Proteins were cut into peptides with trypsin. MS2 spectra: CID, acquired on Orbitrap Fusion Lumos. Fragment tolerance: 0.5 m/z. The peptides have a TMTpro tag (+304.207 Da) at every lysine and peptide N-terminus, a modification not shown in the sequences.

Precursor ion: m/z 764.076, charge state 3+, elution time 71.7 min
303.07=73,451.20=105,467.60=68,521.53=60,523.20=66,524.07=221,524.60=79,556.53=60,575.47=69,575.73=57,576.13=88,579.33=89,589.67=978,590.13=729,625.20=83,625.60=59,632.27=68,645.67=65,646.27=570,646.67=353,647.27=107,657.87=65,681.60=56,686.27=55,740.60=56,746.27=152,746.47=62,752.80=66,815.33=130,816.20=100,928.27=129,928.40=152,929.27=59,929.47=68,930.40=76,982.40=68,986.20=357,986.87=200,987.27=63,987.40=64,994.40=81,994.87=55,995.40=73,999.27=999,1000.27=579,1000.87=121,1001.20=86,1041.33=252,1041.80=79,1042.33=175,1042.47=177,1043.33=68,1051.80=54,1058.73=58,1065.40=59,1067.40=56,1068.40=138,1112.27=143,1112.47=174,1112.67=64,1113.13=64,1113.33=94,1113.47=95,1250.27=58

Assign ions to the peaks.
y2+ 303.07
y8+ 999.27
y9+ 1112.47
y9++ 556.53
y10++ 625.20
y11++ 681.60
b2+ 523.20
b3+ 686.27
b4+ 815.33
b5+ 928.40
b6+ 1041.33
b7++ 589.67
b8++ 646.27
b14++ 994.40
b5+ isotope 929.27
y8+ isotope 1000.27

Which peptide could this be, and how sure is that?
AFYEILHLPNLNEEQR (high, 99%)

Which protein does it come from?
Immunoglobulin G-binding protein A (spa, P38507, Staphylococcus aureus), residues 223 to 238.

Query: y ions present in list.
y2, y8, y9, y10 and y11.